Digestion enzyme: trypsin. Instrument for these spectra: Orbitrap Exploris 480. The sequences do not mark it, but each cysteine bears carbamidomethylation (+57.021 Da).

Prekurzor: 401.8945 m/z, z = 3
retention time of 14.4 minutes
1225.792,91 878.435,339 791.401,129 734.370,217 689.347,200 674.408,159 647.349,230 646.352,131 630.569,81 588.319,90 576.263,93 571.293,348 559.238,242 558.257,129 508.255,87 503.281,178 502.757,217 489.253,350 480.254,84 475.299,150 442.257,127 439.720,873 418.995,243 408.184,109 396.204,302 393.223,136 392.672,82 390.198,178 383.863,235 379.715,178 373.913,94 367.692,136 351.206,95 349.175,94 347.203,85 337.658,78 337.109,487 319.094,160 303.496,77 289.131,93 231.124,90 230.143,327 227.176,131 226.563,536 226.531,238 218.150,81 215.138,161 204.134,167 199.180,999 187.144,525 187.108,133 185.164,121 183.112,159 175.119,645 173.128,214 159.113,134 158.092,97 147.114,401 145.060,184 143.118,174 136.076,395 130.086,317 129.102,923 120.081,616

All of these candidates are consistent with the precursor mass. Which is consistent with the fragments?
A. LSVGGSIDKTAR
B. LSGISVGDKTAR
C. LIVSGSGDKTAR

Answer: C
b and y ions that find a matching peak: 3 for A, 4 for B and 12 for C.

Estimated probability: 99%
Fragment matches: a2 at 199.180, y9 2+ at 439.720, y1 at 175.119, y10 2+ at 489.253, y9 at 878.435, y8 2+ at 396.204, y6 at 647.349, y7 at 734.370, y4 at 475.299, y7 2+ at 367.692, b2 at 227.176, y8 at 791.401, y1-NH3 at 158.092, y3 at 347.203, y10-H2O 2+ at 480.254